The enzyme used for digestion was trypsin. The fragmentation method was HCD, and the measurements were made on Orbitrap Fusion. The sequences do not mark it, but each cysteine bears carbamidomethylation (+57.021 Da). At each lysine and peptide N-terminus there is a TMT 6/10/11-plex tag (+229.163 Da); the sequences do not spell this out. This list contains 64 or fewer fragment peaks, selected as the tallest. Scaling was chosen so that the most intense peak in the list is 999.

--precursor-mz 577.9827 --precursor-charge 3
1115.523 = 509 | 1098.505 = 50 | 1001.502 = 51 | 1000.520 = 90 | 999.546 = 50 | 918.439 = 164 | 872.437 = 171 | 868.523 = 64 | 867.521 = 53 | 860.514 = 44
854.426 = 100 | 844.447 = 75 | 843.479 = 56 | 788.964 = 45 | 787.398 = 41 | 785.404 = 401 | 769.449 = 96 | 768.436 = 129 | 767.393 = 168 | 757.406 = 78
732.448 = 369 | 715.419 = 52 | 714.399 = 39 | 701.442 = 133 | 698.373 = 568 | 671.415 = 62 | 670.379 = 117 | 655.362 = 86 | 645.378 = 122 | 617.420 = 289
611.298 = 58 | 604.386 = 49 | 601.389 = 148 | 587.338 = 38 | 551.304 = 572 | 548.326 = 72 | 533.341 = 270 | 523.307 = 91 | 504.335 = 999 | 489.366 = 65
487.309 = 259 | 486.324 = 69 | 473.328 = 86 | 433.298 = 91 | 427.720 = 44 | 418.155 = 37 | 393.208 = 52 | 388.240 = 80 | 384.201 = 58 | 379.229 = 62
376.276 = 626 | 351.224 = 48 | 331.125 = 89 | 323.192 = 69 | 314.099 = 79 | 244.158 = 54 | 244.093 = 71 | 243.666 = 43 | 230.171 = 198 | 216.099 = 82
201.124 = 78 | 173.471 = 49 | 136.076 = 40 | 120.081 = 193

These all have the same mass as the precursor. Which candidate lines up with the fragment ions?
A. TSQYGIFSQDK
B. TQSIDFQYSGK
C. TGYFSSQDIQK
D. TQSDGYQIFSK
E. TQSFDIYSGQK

Best fit: C
The matched b and y ions number 1 for A, 2 for B, 11 for C, 1 for D and 2 for E.

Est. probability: 99%
Peak annotations: 120.081 = imm(F); 136.076 = imm(Y); 216.099 = SQ internal; 230.171 = intact tag; 244.093 = QD internal; 244.158 = y2-17^2; 331.125 = SQD internal; 376.276 = y1; 388.240 = b2; 418.155 = SSQD internal; 486.324 = y2-18; 487.309 = y2-17; 504.335 = y2; 523.307 = a3; 551.304 = b3; 617.420 = y3; 670.379 = a4; 698.373 = b4; 715.419 = y4-17; 732.448 = y4; 757.406 = a5; 767.393 = b5-18; 785.404 = b5; 843.479 = y5-17; 844.447 = a6; 854.426 = b6-18; 860.514 = y5; 872.437 = b6; 1098.505 = b8-17; 1115.523 = b8